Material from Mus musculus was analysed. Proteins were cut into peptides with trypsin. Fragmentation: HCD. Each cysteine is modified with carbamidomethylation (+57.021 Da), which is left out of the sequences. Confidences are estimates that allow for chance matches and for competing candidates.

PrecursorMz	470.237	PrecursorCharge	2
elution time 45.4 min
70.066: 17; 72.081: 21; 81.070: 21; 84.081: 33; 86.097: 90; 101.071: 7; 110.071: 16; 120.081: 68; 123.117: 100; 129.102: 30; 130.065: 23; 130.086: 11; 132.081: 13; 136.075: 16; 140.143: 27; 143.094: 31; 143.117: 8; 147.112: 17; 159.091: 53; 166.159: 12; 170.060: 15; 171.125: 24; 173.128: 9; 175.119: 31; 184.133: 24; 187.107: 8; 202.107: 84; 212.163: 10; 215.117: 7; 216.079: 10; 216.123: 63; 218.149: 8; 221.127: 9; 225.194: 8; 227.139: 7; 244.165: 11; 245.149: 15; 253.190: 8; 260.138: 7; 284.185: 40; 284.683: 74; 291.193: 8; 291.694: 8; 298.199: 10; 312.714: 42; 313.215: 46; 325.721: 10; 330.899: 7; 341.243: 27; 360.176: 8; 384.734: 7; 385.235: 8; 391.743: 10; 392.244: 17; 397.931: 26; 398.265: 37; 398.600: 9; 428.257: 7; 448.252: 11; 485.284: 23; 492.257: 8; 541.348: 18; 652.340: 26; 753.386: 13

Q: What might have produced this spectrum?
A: WTGFSSVR, probability 99%

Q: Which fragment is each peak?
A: 120.08 (imm F) | 159.09 (imm W) | 175.12 (y1+) | 652.34 (y6+) | 72.08 (imm V) | 753.39 (y7+) | 448.25 (y4+) | 260.14 (a2+)

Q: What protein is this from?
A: Lymphocyte antigen 75 (Ly75, Q60767), residues 1699 to 1706.